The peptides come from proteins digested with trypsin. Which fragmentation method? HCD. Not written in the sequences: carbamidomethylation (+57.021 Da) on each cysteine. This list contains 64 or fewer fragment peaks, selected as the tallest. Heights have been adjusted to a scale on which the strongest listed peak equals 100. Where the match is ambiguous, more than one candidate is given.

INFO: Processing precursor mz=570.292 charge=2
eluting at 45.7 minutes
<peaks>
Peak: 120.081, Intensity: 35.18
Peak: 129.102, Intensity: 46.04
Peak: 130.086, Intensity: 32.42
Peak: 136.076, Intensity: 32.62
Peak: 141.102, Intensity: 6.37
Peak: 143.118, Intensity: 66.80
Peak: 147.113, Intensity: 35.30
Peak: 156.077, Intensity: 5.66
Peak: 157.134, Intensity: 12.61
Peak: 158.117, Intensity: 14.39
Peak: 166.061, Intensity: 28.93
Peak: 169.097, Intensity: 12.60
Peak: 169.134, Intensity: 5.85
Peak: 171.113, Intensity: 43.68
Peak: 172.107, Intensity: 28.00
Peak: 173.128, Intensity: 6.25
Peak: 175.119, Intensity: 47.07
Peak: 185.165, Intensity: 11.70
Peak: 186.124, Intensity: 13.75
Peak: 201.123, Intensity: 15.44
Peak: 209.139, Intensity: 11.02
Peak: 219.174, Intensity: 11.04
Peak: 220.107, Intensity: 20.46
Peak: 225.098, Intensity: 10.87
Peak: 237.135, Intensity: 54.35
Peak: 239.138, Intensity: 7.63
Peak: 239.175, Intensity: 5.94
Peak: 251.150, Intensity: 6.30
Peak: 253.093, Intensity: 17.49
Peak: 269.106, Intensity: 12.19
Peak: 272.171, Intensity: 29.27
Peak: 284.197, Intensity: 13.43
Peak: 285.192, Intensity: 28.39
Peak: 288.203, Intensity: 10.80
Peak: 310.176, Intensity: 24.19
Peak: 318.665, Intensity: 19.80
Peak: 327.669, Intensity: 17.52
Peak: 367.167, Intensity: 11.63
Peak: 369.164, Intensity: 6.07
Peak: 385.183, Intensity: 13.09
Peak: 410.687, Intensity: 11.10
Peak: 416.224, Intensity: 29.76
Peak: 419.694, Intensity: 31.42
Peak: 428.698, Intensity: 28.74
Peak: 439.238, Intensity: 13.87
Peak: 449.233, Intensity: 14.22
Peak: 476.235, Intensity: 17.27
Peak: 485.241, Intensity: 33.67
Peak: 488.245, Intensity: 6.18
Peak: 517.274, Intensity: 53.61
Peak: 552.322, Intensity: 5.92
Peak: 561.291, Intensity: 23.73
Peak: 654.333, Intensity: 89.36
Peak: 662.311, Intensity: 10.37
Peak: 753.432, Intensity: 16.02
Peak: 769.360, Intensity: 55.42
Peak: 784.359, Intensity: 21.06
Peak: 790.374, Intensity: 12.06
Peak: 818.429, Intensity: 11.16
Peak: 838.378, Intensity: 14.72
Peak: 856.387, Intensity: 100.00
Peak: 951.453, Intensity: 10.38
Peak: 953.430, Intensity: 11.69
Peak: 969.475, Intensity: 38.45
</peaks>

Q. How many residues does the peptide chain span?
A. 11 residues long.

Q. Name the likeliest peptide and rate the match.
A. GLLSN(deam)HTGSPR
Probability correct: 0.99
Lower-ranked matches: none

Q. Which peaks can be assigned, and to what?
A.
| m/z | ion |
|---|---|
| 143.118 | a2 |
| 171.113 | b2 |
| 173.128 | int(LS-CO) |
| 175.119 | y1 |
| 201.123 | int(LS) |
| 225.098 | int(N(deam)H-CO) |
| 253.093 | int(N(deam)H) |
| 272.171 | y2 |
| 284.197 | b3 |
| 318.665 | y6-H2O²⁺ |
| 327.669 | y6²⁺ |
| 385.183 | y7²⁺ |
| 416.224 | y4 |
| 419.694 | y8-H2O²⁺ |
| 428.698 | y8²⁺ |
| 476.235 | y9-H2O²⁺ |
| 485.241 | y9²⁺ |
| 517.274 | y5 |
| 561.291 | prec-H2O²⁺ |
| 654.333 | y6 |
| 769.360 | y7 |
| 838.378 | y8-H2O |
| 856.387 | y8 |
| 969.475 | y9 |

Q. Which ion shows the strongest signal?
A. m/z 856.387: y8, the last 8 residues (SNHTGSPR), charge 1+.